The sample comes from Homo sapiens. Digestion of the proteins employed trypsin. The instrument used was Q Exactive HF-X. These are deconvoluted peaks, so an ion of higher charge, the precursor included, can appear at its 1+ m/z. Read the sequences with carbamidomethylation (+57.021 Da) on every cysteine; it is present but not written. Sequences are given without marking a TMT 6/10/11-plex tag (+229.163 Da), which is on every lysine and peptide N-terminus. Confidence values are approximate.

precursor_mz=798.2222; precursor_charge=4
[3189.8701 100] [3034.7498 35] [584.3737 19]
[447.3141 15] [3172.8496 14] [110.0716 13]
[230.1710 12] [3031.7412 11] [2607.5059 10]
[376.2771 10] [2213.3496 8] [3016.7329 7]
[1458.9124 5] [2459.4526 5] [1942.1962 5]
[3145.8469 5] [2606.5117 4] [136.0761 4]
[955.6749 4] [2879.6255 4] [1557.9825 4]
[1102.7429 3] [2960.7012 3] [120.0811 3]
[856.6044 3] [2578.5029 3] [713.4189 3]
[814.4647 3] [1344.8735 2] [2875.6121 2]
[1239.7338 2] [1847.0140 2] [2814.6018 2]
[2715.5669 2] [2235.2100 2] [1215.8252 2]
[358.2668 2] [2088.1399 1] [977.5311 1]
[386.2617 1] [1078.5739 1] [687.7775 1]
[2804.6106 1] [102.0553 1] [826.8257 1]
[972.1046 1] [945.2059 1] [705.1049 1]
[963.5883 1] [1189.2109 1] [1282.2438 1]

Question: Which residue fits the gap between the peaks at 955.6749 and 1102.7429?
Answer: The distance between the peaks is 147.0680, which fits the residue mass of phenylalanine (F), 147.0684.

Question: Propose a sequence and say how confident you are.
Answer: GVLKVFLENVIRDAVTYTEHAK
Estimated probability: 0.99

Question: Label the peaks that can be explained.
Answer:
376.2771	y1
447.3141	y2
584.3737	y3
713.4189	y4
814.4647	y5
977.5311	y6
1078.5739	y7
2088.1399	y16
2235.2100	y17
2804.6106	y20
386.2617	b2
856.6044	b4
955.6749	b5
1102.7429	b6
1215.8252	b7
1344.8735	b8
1458.9124	b9
1557.9825	b10
1942.1962	b13
2213.3496	b16
2606.5117	b19
2814.6018	b21
2459.4526	b18-18
358.2668	a2
2578.5029	a19
3189.8701	p
102.0553	imm. E
110.0716	imm. H
120.0811	imm. F
136.0761	imm. Y
230.1710	intact tag
2607.5059	b19+i

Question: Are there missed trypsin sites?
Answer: 2 (after K4 and R12).